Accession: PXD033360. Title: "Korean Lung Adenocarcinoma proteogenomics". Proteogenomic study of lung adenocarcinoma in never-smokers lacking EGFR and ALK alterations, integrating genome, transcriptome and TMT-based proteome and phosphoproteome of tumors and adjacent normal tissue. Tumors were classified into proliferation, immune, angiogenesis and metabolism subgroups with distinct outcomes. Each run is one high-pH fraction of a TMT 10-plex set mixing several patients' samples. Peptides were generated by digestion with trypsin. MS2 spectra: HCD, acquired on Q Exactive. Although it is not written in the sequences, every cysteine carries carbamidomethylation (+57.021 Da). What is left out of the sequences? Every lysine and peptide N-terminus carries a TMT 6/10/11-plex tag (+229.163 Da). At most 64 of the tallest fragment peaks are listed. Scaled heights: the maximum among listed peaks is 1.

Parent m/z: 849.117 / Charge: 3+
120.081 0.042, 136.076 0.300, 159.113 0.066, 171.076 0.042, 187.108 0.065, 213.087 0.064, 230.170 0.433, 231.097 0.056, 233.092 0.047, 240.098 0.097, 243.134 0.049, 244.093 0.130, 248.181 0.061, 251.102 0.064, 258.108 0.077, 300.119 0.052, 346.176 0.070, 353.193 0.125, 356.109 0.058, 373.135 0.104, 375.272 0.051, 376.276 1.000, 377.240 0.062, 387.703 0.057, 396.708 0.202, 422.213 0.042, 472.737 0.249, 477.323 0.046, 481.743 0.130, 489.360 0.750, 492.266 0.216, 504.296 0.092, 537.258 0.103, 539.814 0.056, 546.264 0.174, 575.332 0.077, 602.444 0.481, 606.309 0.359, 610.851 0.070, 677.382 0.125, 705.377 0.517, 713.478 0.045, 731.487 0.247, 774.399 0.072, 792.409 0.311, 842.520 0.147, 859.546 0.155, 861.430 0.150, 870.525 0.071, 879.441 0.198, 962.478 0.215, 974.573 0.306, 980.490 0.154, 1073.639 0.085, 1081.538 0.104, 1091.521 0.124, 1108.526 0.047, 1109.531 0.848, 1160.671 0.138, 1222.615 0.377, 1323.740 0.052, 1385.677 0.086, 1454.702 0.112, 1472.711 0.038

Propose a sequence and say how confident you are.
FDNVSSTELYSVDQELLK
Reliability: 99%

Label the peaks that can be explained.
376.276 y1, 1109.531 b8, 489.360 y2, 705.377 b4, 602.444 y3, 230.170 intact tag, 1222.615 b9, 606.309 b3, 792.409 b5, 974.573 y6, 136.076 Imm-Y, 731.487 y4, 492.266 b2, 962.478 b7-H2O, 879.441 b6, 859.546 y5, 980.490 b7, 861.430 b6-H2O, 842.520 y5-NH3, 1160.671 y8, 244.093 internal-DQ, 677.382 a4, 1091.521 b8-H2O, 1454.702 b11-H2O, 1081.538 a8, 373.135 internal-DQE, 240.098 internal-QE-H2O, 1385.677 b10, 1073.639 y7, 258.108 internal-QE, 774.399 b5-H2O, 159.113 internal-VS-CO, 187.108 internal-VS, 213.087 internal-TE-H2O, 251.102 internal-YS, 377.240 b1, 231.097 internal-TE, 1323.740 y9, 243.134 internal-EL, 233.092 internal-YS-H2O, 713.478 y4-H2O, 120.081 Imm-F, 1472.711 b11

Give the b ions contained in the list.
b1, b2, b3, b4, b5, b6, b7, b8, b9, b10 and b11.